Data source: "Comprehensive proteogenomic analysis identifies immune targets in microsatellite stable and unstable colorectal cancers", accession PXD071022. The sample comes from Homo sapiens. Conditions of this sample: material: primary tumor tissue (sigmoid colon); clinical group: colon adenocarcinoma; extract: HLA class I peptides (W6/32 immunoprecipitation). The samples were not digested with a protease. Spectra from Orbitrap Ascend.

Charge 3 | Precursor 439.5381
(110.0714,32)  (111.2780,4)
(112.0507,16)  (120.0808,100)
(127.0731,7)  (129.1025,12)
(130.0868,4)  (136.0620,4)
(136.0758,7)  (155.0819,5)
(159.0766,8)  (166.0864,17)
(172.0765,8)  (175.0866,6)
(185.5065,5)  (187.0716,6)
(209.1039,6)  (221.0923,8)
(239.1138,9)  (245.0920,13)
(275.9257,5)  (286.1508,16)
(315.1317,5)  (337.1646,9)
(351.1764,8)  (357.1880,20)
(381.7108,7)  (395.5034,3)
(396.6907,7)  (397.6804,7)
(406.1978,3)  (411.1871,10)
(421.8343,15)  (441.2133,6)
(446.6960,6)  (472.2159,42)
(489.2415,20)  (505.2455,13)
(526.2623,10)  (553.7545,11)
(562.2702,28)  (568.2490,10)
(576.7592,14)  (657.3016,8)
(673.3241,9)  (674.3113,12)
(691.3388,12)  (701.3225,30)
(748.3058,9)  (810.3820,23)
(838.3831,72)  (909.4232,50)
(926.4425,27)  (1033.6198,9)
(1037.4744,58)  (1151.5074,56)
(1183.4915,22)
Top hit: READQTHAQNF (prob. 0.99)
PTMs: none
Chemical formula: C54H81N19O20
Calculated mass: 1315.5905 Da
Error: +1.5 ppm
Explained intensity: 60%
Backbone bonds with an ion: 8 of 10
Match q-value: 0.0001
Protein: Transmembrane protein 201 (TMEM201, Q5SNT2)
Location: 194-204
Organism: Homo sapiens
Measured neutral mass: 1315.592 Da
Order not fixed by the main ion series: R1-E2, Q5-T6
Interpreted peaks:
y1: 166.09
b2: 286.15
b3: 357.19
b4: 472.22
b6: 701.32
b7: 838.38
b8: 909.42
b9: 1037.47
b10: 1151.51
b8-NH3^2: 446.70
a6: 673.32
a7: 810.38
int(AD-CO): 159.08
int(AD): 187.07
int(HA): 209.10
int(TH): 239.11
int(ADQ): 315.13
int(HAQ): 337.16
immonium H: 110.07
immonium F: 120.08